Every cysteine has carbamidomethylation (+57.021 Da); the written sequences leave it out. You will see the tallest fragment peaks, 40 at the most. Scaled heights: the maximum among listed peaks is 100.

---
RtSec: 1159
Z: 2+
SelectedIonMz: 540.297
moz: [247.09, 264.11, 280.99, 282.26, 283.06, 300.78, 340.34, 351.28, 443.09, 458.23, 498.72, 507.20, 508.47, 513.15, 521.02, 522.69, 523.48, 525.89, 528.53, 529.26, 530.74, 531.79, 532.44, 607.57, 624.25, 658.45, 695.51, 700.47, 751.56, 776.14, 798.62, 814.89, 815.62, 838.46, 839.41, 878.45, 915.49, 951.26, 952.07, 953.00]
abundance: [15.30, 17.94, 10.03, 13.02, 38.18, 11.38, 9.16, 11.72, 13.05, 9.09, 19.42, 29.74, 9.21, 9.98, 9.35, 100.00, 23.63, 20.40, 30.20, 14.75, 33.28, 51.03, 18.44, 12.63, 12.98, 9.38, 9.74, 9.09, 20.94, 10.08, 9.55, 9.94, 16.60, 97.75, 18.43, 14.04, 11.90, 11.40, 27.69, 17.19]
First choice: KISSGFGVER (prob. 99%)
Modified residues: none; Calculated mass: 1078.5771 Da; Explained intensity: 18%; Protein: Large ribosomal subunit protein bL19 (rplS, A0A1F2PP42); Residues: 62-71; Organism: Acetobacterium wieringae; Order taken from the database: K1-I2, S4-G5, F6-R10
Peak annotations: 607.57 -> y5, 751.56 -> y7, 838.46 -> y8, 839.41 -> y8 iso1

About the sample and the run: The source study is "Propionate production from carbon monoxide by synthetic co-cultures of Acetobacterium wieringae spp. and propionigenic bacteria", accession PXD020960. The study covers Acetobacterium wieringae and Anaerotignum neopropionicum DSM 3847. Sample conditions: strain: Acetobacterium wieringae strain JM + Anaerotignum neopropionicum DSM 3847; material: cell pellet; treatment: carbon monoxide with 20 mM acetate; medium: basal medium with 1 mM formate, 0.1 g/L yeast extract, 20 mM acetate, CO/N2/CO2 (50:30:20) headspace; time: day 15; extract: SDS lysate, in-gel trypsin digest; fraction: gel slice 4. The digestion used trypsin. Tandem mass spectra were obtained on LTQ Orbitrap by means of CID fragmentation. Expect fragment mass errors of up to 0.5 m/z.